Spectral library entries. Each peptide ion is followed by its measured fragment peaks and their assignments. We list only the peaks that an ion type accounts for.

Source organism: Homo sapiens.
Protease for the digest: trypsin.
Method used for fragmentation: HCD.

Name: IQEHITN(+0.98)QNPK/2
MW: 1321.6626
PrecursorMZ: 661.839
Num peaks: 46
110.072 27 imm. H
129.103 39 y1-H2O
130.087 7 y1-NH3
147.113 15 y1
223.155 17 internal HI-CO
225.124 15 b2-NH3
226.155 32 y2-H2O
242.150 32 b2
244.166 100 y2
249.098 41 internal EH-H2O
251.151 19 internal HI
258.109 8 internal QE
267.109 39 internal EH
341.181 15 y3-NH3
358.208 20 y3
362.184 10 internal EHI-H2O
371.191 11 b3
377.159 9 internal QEH-H2O
380.193 19 internal EHI
395.168 7 internal QEH
467.225 7 internal HITN(+0.98)
468.258 27 y4-H2O
469.241 33 y4-NH3
476.749 21 y8^2
480.257 20 a4
486.268 70 y4
491.226 10 b4-NH3
508.251 41 b4
532.266 9 y9-H2O^2
593.339 18 a5
596.291 11 y10-H2O^2
596.788 18 y10-NH3^2
601.295 34 y5
621.337 28 b5
684.330 8 y6-H2O
685.318 8 y6-NH3
702.344 82 y6
815.430 40 y7
837.408 11 b7
952.484 26 y8
965.475 10 b8
1063.516 12 y9-H2O
1064.506 8 y9-NH3
1079.510 16 b9
1080.521 17 b9 isotope
1081.533 23 y9
Estimated probability: 0.99

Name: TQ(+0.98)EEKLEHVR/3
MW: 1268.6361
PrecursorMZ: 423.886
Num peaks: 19
175.119 8 y1
203.103 55 a2
206.127 4 y3^2
213.087 7 b2-H2O
231.098 43 b2
274.188 8 y2
391.237 13 y6^2
411.249 13 y3
417.883 47 prec-H2O^3
446.756 10 y7-H2O^2
455.762 17 y7^2
500.270 3 internal EEKL
511.276 99 y8-H2O^2
520.281 100 y8^2
523.264 7 y4-NH3
540.290 17 y4
575.794 22 y9-H2O^2
584.801 37 y9^2
653.378 14 y5
Estimated probability: 0.99

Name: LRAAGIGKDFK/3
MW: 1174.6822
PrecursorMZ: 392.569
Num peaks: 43
84.081 45 imm. K-NH3
86.097 85 imm. L/I
101.108 3 imm. K
120.081 10 imm. F
129.102 53 y1-H2O
130.086 13 y1-NH3
147.113 26 y1
186.123 15 internal GK
235.147 2 b5^2
244.129 2 internal KD
253.166 5 b2-NH3
260.641 2 y4-NH3^2
269.155 2 y4^2
270.192 4 b2
276.170 6 y2-H2O
277.154 2 y2-NH3
294.180 61 y2
297.665 11 y5^2
301.150 12 internal GKD
341.229 3 b3
354.207 2 y6^2
384.270 3 a4
386.564 2 prec-H2O^3
386.894 3 prec-NH3^3
409.207 14 y3
412.265 5 b4
432.755 13 b9-H2O^2
441.292 8 a5
441.760 69 b9^2
448.218 7 internal GKDF
452.262 2 b5-NH3
469.287 100 b5
515.294 5 b10^2
537.303 4 y4
554.376 15 a6
576.313 7 y5-H2O
577.294 2 y5-NH3
582.371 20 b6
594.323 43 y5
611.397 3 a7
639.392 15 b7
764.427 2 y7
767.486 2 b8
Estimated probability: 0.99